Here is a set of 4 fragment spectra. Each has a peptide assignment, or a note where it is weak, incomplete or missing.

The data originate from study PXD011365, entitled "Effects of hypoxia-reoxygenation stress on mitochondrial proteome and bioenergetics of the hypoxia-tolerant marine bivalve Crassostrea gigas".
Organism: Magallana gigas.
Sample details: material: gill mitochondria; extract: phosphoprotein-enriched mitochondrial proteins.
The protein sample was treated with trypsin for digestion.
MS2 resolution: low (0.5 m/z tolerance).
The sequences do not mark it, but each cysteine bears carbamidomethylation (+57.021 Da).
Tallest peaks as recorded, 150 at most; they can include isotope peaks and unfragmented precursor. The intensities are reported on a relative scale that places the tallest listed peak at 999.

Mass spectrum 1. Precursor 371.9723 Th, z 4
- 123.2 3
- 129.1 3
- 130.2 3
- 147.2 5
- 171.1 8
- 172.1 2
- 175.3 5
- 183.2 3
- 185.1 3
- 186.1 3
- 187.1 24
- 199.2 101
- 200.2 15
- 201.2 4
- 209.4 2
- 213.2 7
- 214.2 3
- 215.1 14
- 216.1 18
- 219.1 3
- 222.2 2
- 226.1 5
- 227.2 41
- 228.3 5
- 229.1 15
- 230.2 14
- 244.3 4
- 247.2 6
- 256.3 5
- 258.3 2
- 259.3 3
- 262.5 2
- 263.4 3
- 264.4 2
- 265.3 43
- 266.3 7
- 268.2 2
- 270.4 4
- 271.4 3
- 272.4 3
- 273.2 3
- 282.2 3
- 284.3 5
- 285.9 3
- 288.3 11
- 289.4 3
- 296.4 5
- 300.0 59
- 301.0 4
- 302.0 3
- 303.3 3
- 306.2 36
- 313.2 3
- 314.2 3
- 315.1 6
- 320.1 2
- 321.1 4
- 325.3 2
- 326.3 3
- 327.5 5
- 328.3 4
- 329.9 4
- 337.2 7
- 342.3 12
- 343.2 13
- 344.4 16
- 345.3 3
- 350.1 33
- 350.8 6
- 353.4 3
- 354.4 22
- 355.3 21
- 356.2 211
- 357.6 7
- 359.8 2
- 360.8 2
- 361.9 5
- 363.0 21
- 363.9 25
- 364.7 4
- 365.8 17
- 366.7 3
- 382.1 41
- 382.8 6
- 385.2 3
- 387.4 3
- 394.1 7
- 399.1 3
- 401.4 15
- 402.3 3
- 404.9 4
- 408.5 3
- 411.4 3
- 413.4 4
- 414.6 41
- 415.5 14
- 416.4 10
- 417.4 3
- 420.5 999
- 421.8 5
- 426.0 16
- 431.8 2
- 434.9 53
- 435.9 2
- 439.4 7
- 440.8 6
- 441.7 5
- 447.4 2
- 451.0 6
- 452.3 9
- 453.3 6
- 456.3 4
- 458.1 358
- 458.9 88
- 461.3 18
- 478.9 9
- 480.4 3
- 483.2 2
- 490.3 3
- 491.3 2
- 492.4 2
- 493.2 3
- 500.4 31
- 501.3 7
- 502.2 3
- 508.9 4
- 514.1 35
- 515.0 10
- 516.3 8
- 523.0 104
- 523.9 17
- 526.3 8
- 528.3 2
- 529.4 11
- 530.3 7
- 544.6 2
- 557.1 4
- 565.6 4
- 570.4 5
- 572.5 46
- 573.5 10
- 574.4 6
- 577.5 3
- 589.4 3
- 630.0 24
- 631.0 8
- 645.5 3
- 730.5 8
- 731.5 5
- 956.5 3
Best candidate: LIDVEEKEILRK
Probability: 0.90
Lower-ranked matches: none in contention
Ion assignments: 265.3 y4^2 | 306.2 y7^3 | 523.0 y8^2 | 572.5 y9^2 | 382.1 y9^3 | 630.0 y10^2 | 420.5 y10^3 | 227.2 b2 | 350.1 b6^2 | 199.2 a2 | 458.1 y11^3 or y7^2

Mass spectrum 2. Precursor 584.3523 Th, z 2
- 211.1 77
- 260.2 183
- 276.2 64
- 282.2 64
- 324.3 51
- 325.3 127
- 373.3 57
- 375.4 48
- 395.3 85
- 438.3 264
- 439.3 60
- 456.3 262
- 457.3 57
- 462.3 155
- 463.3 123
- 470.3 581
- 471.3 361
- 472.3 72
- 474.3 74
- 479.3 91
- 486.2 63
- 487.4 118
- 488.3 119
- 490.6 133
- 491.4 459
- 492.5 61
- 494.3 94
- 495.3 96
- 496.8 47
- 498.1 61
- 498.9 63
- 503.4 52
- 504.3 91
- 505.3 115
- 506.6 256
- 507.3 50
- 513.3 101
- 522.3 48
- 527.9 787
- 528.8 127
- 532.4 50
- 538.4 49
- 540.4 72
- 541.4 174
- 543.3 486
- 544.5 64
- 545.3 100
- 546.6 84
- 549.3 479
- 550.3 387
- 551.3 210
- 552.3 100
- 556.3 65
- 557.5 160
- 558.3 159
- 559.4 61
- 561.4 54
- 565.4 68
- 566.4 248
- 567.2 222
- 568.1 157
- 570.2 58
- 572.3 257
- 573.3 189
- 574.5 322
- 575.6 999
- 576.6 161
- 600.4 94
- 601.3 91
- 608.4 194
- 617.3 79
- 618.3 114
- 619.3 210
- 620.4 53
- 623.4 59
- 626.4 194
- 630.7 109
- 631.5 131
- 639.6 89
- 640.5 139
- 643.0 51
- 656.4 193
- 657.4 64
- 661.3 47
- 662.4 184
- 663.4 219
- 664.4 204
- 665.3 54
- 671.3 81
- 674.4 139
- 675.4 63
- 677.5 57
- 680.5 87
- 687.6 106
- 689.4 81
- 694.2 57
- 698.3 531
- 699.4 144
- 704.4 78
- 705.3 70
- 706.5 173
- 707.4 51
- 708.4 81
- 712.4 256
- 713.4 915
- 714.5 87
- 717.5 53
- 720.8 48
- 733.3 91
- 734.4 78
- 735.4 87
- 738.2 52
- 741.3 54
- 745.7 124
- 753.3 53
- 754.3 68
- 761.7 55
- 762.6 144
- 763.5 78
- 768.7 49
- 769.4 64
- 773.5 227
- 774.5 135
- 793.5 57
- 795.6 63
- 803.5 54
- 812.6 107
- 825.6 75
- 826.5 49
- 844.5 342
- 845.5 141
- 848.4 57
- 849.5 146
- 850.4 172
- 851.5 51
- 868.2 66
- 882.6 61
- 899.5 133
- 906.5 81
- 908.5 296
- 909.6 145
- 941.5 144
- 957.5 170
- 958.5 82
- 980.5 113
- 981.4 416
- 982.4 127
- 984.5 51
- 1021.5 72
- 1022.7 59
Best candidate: LPIAVEAVDLK
Probability: 0.95
Lower-ranked matches: none in contention
Ion assignments: 260.2 y2 | 375.4 y3 | 474.3 y4 | 545.3 y5 | 674.4 y6 | 773.5 y7 | 844.5 y8 | 957.5 y9 | 527.9 y10^2 | 211.1 b2 | 324.3 b3 | 395.3 b4 | 494.3 b5 | 623.4 b6 | 793.5 b8 | 908.5 b9 | 1021.5 b10 | 575.6 p-H2O^2 | 675.4 y6 isotope | 774.5 y7 isotope | 845.5 y8 isotope | 909.6 b9 isotope | 958.5 y9 isotope | 1022.7 b10 isotope

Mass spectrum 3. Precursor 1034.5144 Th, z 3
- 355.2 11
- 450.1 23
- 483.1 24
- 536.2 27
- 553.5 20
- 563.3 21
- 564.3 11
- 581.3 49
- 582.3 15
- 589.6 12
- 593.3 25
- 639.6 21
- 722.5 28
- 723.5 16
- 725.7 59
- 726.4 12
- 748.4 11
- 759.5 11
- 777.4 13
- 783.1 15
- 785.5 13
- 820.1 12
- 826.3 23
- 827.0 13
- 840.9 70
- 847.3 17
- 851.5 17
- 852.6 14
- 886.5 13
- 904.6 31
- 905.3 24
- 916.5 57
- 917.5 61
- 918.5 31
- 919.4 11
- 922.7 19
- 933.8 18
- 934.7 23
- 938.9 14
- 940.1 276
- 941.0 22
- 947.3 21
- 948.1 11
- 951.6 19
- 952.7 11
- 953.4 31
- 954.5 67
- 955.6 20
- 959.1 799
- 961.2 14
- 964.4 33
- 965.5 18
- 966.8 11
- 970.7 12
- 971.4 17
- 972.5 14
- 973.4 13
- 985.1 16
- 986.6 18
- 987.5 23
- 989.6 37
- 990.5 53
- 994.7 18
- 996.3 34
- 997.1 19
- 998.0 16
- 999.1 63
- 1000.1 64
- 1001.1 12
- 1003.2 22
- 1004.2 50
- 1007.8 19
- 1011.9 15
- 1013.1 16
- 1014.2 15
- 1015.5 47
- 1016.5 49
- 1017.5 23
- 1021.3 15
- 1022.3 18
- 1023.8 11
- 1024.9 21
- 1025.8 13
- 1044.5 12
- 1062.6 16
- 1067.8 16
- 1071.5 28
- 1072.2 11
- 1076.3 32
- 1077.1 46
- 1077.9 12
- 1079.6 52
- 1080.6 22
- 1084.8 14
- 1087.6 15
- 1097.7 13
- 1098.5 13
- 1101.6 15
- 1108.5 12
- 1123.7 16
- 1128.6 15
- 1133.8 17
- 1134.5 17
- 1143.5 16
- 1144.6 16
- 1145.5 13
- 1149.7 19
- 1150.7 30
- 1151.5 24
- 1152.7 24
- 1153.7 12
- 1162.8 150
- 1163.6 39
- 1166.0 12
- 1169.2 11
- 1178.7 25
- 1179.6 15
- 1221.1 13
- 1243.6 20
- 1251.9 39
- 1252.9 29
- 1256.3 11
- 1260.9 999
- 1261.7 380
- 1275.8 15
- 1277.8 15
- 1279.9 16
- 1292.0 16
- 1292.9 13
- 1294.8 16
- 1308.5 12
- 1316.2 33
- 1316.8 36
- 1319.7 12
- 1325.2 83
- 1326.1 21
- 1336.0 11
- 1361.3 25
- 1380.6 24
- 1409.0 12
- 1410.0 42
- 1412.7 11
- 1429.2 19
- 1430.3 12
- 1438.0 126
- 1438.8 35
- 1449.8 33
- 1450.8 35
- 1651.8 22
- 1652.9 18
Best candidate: no confident match

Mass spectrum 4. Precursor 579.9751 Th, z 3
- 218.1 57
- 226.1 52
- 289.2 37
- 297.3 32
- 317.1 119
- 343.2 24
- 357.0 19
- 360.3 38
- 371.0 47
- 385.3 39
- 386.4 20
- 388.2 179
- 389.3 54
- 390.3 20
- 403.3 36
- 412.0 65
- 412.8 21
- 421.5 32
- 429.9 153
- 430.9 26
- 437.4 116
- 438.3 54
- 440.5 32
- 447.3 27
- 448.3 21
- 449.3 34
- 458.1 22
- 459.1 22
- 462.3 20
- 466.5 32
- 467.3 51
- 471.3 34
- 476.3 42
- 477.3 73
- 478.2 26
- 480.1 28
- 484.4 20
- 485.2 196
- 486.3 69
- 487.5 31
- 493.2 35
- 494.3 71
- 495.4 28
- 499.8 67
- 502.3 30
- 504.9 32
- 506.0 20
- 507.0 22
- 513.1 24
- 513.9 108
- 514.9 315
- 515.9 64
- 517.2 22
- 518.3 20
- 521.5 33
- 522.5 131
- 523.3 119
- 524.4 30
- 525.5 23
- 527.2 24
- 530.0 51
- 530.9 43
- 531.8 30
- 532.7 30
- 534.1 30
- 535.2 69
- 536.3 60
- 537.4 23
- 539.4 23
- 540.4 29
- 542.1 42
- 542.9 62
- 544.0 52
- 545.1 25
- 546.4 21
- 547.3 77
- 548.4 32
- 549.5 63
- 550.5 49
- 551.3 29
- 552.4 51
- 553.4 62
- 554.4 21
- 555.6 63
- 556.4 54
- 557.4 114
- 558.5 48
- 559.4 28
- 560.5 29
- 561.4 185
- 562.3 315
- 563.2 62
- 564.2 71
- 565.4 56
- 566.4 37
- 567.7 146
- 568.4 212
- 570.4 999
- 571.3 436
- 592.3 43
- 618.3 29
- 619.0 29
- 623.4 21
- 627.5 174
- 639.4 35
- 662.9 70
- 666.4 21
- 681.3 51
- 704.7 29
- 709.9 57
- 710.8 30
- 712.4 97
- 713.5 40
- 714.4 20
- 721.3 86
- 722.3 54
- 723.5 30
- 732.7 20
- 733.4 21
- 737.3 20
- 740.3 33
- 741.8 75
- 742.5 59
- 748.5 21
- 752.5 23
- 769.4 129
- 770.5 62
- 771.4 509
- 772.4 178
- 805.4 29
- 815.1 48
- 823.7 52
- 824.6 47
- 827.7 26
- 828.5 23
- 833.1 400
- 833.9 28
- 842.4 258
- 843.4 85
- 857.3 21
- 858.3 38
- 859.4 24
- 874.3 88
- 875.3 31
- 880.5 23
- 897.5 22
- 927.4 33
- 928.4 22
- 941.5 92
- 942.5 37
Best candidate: none found